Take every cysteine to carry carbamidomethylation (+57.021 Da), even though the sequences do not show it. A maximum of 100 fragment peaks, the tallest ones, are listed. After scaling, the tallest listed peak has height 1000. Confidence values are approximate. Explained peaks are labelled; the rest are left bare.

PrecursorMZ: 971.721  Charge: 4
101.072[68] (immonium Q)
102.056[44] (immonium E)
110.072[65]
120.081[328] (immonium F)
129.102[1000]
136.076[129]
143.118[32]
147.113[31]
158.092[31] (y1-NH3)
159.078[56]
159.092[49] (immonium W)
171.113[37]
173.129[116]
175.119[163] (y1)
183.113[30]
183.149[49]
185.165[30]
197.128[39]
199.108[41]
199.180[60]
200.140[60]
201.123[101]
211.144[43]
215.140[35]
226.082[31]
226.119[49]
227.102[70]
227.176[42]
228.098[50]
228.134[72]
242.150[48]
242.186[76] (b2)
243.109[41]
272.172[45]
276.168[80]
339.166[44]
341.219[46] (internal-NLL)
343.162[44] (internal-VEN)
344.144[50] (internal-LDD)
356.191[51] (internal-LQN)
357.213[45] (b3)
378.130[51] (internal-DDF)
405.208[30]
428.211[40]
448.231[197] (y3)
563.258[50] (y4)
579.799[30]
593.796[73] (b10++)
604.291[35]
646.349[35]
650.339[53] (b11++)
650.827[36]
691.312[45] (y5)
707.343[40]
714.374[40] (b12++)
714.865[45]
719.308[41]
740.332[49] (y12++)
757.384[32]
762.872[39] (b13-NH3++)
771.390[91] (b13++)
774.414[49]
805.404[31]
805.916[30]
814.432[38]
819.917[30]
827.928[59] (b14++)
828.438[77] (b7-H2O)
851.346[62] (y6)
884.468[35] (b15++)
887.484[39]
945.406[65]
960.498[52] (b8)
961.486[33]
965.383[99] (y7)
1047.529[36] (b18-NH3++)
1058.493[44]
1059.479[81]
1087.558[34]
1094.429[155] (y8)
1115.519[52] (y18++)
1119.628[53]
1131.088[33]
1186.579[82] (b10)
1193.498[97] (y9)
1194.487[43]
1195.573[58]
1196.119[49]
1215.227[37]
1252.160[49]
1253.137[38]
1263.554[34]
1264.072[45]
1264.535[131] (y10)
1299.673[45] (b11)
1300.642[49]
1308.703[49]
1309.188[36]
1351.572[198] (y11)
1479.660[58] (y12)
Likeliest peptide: IKDAFDRNPELQNLLLDDFFKSAVENCQDSWR
Assignment confidence: very high
Close rivals: -
PTMs: only the fixed ones; Protein match: 6-phosphogluconate dehydrogenase, decarboxylating (PGD, P52209); Taxon: Homo sapiens; Precursor neutral mass: 3882.855 Da

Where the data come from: Species of origin: Homo sapiens. Sample details: material: peripheral blood mononuclear cells; treatment: inflammatory stimulation; extract: cytoplasmic protein fraction; method: Q Exactive, shotgun LC-MS/MS. Proteolysis was carried out with trypsin. Note that fragmentation was by HCD.